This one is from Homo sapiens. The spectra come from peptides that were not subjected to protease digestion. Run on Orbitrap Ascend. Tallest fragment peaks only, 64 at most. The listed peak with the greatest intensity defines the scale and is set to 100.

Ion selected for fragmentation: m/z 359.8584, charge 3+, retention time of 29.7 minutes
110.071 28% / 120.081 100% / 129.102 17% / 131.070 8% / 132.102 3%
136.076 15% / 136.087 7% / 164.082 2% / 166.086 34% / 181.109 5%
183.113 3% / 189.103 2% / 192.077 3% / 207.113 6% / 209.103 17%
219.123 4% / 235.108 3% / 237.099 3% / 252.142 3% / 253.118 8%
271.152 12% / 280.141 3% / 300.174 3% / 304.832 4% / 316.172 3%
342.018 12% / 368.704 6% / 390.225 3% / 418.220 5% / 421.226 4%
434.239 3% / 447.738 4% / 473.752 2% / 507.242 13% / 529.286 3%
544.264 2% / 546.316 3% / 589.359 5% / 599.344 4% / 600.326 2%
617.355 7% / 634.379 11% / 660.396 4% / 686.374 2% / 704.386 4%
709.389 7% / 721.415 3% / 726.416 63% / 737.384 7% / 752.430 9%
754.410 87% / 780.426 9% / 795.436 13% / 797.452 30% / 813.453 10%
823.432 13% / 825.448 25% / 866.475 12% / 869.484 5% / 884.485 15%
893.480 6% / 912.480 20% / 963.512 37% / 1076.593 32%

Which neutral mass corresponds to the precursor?
First m/z − 1.00728, then × 3: 1076.553 Da.

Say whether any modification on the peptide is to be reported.
None.

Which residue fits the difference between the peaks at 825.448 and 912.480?
Observed difference: 87.032. Matching residue: serine (S). Residue mass: 87.032.

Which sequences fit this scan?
{"NRFKAHASF": "secure, 99%"}

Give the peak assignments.
110.07 -> immonium H; 120.08 -> immonium F; 166.09 -> y(1); 181.11 -> internal-AH-CO; 209.10 -> internal-AH; 235.11 -> y(2)-H2O; 253.12 -> y(2); 271.15 -> b(2); 280.14 -> internal-AHA; 300.17 -> b(5)-H2O++; 368.70 -> b(6)-H2O++; 390.23 -> a(3); 418.22 -> b(3); 447.74 -> b(8)-H2O++; 473.75 -> y(8)-NH3++; 529.29 -> b(4)-NH3; 546.32 -> b(4); 589.36 -> a(5); 599.34 -> b(5)-H2O; 600.33 -> b(5)-NH3; 617.36 -> b(5); 726.42 -> a(6); 737.38 -> b(6)-NH3; 754.41 -> b(6); 797.45 -> a(7); 825.45 -> b(7); 884.49 -> a(8); 912.48 -> b(8); 963.51 -> y(8)

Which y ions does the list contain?
y1, y2 and y8.

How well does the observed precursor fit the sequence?
m/z (calc) = 359.8578; error = +1.7 ppm.

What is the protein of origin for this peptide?
Brefeldin A-inhibited guanine nucleotide-exchange protein 1 (ARFGEF1, Q9Y6D6), residues 1794 to 1802.

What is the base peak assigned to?
The ion observed at m/z 120.081 is immonium F. It represents the immonium ion of phenylalanine.